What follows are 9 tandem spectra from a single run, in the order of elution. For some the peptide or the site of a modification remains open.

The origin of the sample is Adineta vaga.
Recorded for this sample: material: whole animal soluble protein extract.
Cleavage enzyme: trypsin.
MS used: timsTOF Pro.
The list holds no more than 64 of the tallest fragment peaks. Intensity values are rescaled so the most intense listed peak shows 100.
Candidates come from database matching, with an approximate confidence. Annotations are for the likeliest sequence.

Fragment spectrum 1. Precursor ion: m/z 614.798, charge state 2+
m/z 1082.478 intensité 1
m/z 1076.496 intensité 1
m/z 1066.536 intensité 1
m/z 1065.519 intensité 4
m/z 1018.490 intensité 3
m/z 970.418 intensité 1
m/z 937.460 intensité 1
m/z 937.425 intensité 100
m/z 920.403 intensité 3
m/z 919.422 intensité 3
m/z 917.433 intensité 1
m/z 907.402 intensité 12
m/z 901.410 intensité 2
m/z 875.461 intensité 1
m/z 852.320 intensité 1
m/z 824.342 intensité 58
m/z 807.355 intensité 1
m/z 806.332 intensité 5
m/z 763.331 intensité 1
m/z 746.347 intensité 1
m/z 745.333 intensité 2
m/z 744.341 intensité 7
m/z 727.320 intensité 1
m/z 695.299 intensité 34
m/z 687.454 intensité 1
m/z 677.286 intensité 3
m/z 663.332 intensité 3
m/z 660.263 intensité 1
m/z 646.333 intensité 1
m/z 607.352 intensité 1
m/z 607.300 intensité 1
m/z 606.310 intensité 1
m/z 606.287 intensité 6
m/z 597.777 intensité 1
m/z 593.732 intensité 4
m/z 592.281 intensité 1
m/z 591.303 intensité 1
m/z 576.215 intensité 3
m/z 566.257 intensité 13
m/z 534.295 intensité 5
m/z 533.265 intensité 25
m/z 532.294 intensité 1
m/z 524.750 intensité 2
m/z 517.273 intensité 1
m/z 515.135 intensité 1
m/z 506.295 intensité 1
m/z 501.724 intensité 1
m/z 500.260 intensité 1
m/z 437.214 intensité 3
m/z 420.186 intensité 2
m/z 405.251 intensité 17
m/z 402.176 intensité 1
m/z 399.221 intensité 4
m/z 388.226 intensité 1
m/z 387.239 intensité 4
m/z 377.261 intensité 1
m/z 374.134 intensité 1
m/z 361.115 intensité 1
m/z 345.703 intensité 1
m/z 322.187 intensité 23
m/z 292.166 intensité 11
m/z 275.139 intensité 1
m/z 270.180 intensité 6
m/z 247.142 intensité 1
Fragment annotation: -
Assignment: no peptide assigned

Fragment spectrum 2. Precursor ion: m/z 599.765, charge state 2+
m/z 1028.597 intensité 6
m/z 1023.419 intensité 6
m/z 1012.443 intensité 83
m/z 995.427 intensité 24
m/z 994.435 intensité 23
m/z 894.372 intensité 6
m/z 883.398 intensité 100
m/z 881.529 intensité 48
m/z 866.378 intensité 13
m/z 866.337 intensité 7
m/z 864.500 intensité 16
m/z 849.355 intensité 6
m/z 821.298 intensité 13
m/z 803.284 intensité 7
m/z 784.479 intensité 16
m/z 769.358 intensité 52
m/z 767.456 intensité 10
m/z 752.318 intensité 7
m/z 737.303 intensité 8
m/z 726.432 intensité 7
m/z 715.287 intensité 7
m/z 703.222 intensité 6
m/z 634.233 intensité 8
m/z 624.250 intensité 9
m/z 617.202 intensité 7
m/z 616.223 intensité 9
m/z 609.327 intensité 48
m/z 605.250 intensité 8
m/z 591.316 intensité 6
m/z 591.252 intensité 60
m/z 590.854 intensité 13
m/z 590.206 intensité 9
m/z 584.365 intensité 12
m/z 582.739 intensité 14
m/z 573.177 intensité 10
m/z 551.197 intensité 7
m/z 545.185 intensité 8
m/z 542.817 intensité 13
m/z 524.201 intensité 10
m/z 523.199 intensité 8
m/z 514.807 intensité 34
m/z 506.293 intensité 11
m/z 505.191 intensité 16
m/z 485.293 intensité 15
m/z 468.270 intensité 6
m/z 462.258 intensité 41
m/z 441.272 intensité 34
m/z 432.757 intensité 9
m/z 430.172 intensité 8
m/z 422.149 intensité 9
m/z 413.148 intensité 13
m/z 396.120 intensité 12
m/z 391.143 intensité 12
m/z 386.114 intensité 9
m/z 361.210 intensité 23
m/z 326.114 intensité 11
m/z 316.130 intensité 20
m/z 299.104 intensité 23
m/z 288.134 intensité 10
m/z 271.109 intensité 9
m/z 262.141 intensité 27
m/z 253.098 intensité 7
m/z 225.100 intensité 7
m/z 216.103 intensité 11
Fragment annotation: {"y2": 262.141, "a2": 288.134, "b2": 316.130, "y3": 361.210, "b3-NH3": 413.148, "NC[+57.0215]F internal": 422.149, "b3": 430.172, "y4": 462.258, "NC[+57.0215]FT internal": 523.199, "ENC[+57.0215]F internal": 551.197, "b4-NH3": 573.177, "b4": 590.206, "precursor-NH3++": 591.252, "y5-H2O": 591.316, "y5": 609.327, "y6": 769.358, "b6-NH3": 821.298, "y7-NH3": 866.378, "y7": 883.398, "y8-H2O": 994.435, "y8-NH3": 995.427, "y8": 1012.443}
Assignment: WENC[+57.0215]FTVDK (confidence 0.75)

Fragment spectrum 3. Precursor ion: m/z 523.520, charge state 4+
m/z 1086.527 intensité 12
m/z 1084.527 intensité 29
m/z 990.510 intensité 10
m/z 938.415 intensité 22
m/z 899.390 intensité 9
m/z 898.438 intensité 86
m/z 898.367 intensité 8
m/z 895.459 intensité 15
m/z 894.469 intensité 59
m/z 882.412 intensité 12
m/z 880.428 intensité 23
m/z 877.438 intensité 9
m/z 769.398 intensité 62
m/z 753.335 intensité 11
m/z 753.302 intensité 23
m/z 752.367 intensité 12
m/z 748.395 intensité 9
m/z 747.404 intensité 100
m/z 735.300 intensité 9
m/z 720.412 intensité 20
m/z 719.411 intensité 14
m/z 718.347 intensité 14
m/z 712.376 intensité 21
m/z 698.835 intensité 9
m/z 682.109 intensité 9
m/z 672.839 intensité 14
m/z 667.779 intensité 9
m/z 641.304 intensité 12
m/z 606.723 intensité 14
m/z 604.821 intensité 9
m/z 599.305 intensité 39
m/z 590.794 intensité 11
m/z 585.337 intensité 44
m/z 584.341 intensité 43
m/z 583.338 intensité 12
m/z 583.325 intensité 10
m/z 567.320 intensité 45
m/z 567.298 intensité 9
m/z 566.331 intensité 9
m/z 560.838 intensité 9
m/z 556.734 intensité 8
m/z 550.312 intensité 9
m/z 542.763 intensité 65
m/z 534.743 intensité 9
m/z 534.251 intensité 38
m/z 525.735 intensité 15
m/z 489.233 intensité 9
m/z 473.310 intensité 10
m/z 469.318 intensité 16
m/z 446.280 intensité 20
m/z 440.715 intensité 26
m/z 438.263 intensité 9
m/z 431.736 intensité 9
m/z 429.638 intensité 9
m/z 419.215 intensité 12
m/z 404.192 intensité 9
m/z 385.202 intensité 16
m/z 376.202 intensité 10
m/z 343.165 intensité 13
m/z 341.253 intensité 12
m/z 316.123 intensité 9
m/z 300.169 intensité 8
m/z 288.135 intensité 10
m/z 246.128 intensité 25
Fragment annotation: {"LW internal": 300.169, "b3": 341.253, "y7++": 385.202, "y8-H2O++": 440.715, "y9-NH3++": 534.251, "y9++": 542.763, "b5-H2O": 566.331, "b5-NH3": 567.320, "y5": 583.325, "b5": 584.341, "y10-NH3++": 590.794, "y10++": 599.305, "y11++": 672.839, "y6": 712.376, "a6": 719.411, "b6": 747.404, "y7-NH3": 752.367, "y7": 769.398, "b7-NH3": 877.438, "b14++": 880.428, "b7": 894.469, "y8": 898.438, "y9": 1084.527}
Assignment: KLVN[+0.9840]QYFLWEGEHNGKK (confidence 0.55); or KLVNQ[+0.9840]YFLWEGEHNGKK (confidence 0.40)
Localization is not certain.

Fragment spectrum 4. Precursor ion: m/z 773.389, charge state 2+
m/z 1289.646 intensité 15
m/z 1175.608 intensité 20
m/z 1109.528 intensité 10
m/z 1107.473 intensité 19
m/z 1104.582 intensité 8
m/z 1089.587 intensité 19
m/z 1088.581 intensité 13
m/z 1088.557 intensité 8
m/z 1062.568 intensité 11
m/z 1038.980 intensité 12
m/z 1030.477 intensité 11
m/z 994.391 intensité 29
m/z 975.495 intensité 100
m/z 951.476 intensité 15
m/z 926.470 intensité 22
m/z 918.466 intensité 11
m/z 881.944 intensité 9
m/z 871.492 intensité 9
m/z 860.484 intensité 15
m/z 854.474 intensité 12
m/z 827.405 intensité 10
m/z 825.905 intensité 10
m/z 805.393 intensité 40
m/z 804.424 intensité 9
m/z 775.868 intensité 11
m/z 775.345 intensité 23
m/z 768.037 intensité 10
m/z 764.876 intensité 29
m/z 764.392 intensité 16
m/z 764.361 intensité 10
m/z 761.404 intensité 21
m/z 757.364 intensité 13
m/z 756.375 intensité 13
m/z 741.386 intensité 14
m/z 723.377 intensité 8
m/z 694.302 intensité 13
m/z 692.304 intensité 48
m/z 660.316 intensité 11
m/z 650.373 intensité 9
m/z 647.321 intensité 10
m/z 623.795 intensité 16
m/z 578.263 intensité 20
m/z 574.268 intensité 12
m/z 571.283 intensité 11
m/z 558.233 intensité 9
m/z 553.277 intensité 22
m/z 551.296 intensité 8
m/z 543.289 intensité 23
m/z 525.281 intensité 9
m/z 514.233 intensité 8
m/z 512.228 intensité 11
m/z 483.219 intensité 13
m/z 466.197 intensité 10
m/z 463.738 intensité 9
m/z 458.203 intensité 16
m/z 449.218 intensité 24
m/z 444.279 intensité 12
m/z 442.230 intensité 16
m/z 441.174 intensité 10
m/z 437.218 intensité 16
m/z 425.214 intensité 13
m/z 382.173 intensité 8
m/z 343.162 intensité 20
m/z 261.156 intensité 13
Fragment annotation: -
Assignment: no reliable match

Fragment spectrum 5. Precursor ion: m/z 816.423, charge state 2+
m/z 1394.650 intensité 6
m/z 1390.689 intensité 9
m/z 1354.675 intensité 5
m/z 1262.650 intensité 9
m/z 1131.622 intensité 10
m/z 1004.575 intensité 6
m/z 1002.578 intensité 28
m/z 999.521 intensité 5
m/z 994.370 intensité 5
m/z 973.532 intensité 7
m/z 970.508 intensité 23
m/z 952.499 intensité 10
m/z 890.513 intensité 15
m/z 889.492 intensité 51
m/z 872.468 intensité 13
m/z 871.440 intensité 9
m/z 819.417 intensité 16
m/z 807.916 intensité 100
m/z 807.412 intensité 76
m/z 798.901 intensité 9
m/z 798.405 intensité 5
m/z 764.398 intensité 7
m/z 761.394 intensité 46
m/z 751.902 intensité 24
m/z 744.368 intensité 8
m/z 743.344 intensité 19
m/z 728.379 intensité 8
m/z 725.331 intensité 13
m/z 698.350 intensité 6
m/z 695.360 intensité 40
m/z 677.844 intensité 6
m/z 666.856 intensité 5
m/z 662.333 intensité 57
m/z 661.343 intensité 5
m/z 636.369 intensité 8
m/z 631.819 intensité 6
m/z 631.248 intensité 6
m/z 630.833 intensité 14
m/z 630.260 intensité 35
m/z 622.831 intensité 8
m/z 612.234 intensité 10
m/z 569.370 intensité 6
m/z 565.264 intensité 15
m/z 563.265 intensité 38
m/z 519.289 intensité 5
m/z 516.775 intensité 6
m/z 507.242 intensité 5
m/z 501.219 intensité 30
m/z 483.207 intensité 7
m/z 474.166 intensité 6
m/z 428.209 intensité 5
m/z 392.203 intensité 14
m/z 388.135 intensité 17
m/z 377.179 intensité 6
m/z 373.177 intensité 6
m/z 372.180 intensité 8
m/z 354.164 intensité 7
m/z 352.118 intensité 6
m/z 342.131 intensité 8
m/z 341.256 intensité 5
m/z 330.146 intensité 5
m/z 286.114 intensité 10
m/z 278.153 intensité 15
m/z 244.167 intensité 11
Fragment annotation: {"y2": 278.153, "GNN internal": 286.114, "LKV internal": 341.256, "b3-H2O": 354.164, "b3": 372.180, "EEE internal": 388.135, "y3": 392.203, "b4-H2O": 483.207, "b4": 501.219, "y5": 563.265, "b5": 630.260, "y11++": 630.833, "y6": 662.333, "b12++": 677.844, "y12++": 695.360, "b6-H2O": 725.331, "b6": 743.344, "y7-NH3": 744.368, "y13++": 751.902, "y7": 761.394, "precursor-H2O++": 807.412, "precursor-NH3++": 807.916, "b7": 871.440, "y8-NH3": 872.468, "y8": 889.492, "b8-H2O": 952.499, "b8": 970.508, "y9": 1002.578, "y10": 1131.622, "b12": 1354.675}
Assignment: ELEEELKVVGNNMK (confidence 0.99)
Chemical formula: C69H118N18O25S; Calculated monoisotopic mass: 1630.8236 Da

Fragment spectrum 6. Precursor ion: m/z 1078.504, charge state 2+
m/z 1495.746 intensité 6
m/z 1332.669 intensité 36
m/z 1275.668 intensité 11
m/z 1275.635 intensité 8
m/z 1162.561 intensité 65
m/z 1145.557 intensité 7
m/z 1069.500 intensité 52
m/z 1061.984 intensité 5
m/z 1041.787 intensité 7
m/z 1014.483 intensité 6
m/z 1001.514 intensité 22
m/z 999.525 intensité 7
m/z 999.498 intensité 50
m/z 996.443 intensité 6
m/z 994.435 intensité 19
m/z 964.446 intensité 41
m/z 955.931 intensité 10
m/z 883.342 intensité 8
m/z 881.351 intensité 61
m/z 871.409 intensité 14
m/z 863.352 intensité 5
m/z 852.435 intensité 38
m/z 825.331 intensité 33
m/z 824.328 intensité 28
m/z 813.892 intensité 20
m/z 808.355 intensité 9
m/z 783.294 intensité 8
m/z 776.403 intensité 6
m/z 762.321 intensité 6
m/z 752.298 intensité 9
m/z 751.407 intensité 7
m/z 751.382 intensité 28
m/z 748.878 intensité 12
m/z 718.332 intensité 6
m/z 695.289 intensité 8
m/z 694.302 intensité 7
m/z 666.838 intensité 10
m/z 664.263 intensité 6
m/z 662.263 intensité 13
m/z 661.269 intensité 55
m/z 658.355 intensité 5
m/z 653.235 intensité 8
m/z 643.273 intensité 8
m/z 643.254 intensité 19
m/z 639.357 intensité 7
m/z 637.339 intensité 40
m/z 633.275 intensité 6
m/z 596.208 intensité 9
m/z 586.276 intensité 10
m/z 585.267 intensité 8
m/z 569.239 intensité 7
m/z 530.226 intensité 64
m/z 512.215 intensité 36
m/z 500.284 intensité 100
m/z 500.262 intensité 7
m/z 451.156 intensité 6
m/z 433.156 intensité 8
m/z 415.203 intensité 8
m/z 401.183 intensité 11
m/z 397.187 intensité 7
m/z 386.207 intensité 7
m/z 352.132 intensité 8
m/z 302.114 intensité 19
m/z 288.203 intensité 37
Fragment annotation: -
Assignment: not identified

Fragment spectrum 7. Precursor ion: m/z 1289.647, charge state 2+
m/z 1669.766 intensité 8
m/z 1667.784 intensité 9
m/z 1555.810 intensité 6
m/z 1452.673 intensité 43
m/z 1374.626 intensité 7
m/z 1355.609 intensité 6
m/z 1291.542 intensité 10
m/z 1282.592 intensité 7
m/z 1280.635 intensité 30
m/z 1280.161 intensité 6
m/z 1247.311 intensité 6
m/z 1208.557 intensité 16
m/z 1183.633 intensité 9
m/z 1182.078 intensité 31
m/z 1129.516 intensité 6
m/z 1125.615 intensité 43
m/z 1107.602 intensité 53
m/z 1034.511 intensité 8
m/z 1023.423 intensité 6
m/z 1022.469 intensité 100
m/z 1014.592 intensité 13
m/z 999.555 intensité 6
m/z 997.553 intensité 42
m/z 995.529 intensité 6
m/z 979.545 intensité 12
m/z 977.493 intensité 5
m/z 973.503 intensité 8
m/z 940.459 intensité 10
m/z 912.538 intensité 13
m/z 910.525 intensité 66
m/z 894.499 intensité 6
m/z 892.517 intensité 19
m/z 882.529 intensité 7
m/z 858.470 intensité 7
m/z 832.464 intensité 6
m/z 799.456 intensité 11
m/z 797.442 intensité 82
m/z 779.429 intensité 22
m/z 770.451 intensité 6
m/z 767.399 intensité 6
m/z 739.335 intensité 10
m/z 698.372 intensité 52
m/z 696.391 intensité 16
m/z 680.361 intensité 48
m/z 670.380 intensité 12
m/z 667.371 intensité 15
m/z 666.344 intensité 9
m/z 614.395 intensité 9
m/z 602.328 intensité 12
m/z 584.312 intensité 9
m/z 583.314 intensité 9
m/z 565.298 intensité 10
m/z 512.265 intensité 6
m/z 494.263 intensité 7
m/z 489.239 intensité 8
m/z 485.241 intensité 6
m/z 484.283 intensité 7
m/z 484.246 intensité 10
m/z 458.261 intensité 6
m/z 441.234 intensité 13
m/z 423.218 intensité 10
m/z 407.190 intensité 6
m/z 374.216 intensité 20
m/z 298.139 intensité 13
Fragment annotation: {"PEA internal": 298.139, "y3": 374.216, "y4": 489.239, "y5-H2O": 584.312, "y5": 602.328, "b7": 696.391, "y15++": 940.459, "y8": 1022.469, "y20++": 1182.078, "y9": 1208.557, "y10": 1355.609, "y11": 1452.673, "y13": 1667.784}
Assignment: VLPEASVVISQPFWPC[+57.0215]YLDQAR selected as M+3 (confidence 0.90)
Chemical formula: C119H179N29O33S; Calculated monoisotopic mass: 2574.2941 Da

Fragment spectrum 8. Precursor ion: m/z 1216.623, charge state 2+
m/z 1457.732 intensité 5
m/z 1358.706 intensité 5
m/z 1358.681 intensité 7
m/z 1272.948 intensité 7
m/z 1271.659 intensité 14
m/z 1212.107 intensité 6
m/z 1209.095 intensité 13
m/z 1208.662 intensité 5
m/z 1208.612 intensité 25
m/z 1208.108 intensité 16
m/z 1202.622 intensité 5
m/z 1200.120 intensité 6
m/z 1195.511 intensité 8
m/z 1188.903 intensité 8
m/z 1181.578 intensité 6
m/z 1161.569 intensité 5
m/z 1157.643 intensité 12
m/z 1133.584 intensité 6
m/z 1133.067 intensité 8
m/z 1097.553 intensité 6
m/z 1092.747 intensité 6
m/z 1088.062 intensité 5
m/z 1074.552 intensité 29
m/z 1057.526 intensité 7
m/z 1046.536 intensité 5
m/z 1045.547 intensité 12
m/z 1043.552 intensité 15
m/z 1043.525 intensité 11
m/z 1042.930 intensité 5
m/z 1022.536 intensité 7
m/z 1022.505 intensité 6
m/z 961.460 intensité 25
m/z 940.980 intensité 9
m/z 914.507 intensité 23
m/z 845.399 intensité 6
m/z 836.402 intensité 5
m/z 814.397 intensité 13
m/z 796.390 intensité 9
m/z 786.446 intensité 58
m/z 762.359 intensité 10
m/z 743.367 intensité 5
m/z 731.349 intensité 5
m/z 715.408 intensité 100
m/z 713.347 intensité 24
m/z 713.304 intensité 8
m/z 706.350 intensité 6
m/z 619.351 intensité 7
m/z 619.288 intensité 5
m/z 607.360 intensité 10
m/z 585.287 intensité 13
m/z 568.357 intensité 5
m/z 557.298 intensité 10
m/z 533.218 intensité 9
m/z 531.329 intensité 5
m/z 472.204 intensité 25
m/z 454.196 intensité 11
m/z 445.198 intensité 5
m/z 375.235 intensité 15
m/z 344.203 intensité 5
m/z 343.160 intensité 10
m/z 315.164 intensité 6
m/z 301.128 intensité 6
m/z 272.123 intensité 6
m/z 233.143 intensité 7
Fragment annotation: -
Assignment: unidentified

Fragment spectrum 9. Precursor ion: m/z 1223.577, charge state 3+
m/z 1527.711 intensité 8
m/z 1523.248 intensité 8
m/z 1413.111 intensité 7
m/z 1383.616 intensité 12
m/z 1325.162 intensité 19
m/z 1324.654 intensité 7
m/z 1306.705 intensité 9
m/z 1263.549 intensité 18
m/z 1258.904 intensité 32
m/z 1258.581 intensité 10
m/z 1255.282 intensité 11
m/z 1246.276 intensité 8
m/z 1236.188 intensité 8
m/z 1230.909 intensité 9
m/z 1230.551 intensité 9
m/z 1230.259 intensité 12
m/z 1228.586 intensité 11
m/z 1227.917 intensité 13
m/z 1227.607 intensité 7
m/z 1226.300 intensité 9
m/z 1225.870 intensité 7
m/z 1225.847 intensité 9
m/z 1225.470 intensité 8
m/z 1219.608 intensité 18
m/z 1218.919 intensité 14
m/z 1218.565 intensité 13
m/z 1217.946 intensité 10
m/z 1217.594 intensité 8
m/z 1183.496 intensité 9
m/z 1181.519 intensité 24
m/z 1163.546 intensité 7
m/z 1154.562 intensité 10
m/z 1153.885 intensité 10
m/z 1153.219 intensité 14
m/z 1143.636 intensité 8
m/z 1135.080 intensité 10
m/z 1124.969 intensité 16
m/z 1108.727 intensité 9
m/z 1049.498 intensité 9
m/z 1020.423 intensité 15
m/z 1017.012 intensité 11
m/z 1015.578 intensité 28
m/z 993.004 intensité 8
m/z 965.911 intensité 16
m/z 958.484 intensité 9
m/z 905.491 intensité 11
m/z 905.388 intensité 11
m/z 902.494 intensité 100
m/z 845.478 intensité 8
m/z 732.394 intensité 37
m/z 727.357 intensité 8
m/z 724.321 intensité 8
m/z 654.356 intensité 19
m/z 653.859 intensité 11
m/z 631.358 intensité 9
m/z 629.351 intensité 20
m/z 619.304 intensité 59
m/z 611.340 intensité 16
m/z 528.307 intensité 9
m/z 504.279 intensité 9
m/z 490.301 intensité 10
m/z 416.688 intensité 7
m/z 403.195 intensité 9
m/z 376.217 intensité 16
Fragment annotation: {"y3": 376.217, "y4": 504.279, "y5": 619.304, "y11++": 653.859, "y11++ M+1": 654.356, "y6": 732.394, "y7": 845.478, "y8": 902.494, "y9": 1015.578, "y10": 1143.636, "y20++": 1218.565, "y11": 1306.705}
Assignment: GM[+15.9949]TVGDGLC[+57.0215]DPIN[+0.9840]QYQYGDFLYQIGLIDQTQK selected as M+1 (confidence 0.35); or GM[+15.9949]TVGDGLC[+57.0215]DPINQYQYGDFLYQIGLIDQTQK selected as M+2 (confidence 0.25); or GM[+15.9949]TVGDGLC[+57.0215]DPINQYQ[+0.9840]YGDFLYQIGLIDQTQK selected as M+1 (confidence 0.10); or GMTVGDGLC[+57.0215]DP[+15.9949]INQYQYGDFLYQIGLIDQTQK selected as M+2 (confidence 0.10)